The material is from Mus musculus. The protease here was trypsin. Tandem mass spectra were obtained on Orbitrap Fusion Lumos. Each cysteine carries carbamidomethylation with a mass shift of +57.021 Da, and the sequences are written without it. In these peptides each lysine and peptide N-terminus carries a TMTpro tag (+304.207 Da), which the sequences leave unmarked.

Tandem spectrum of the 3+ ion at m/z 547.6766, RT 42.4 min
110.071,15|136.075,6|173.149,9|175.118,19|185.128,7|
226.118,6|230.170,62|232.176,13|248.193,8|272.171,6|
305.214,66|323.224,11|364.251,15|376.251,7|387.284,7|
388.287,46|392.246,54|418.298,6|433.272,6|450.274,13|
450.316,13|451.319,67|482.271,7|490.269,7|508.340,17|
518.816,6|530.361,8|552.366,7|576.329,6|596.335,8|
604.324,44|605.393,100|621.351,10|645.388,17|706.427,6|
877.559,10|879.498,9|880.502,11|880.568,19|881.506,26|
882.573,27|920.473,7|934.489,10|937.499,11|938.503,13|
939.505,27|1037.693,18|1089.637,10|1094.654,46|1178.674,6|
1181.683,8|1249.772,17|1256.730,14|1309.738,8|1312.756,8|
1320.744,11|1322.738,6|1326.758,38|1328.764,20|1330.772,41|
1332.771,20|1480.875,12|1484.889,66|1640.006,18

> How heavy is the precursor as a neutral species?
(m/z − 1.00728) × 3 = 1640.008 Da.

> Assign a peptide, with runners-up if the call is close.
SPDKPGK (prob. 98%)

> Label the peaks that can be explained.
305.214,whole tag
364.251,a1
392.246,b1
451.319,y1
508.340,y2
518.816,b4++
576.329,a3
604.324,b3
605.393,y3
645.388,int(PDK)
1037.693,y4
1249.772,y6

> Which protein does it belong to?
Hepatocyte nuclear factor 3-alpha (Foxa1, P35582), residues 234 to 240; it is shared, with other genes numbering 2.